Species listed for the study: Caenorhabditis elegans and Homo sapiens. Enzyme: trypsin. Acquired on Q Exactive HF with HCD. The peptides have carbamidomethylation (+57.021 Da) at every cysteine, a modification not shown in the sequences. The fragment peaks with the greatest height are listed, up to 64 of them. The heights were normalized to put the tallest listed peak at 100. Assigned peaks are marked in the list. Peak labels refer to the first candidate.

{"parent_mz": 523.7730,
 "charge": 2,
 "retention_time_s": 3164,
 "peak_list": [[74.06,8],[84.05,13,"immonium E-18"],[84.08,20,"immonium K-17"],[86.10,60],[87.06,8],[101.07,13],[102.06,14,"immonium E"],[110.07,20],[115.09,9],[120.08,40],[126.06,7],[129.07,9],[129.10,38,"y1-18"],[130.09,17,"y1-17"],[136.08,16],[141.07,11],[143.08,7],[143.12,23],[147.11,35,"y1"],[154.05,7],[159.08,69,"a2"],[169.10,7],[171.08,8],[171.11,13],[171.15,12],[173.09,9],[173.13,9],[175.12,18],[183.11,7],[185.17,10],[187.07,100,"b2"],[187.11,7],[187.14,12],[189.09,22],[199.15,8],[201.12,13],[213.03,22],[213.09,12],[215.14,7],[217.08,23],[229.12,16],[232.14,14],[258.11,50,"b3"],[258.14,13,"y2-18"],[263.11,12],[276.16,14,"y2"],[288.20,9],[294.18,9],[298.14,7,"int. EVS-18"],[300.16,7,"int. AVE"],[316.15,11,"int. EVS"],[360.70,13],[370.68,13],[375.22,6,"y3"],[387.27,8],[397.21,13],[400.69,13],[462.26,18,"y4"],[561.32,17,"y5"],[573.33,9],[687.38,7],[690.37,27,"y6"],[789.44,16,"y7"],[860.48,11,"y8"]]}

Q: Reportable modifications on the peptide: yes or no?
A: No, none to report.

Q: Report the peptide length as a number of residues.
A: Its length is 10 residues.

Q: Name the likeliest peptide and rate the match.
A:
#1 DAAVEVSVEK: 0.99

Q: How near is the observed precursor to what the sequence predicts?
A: The error is +2.2 ppm, given a calculated m/z of 523.7719.

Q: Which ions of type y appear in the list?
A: y1, y2, y3, y4, y5, y6, y7 and y8.

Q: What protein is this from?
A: SAP domain-containing protein (acin-1, P91156, Caenorhabditis elegans), residues 164 to 173.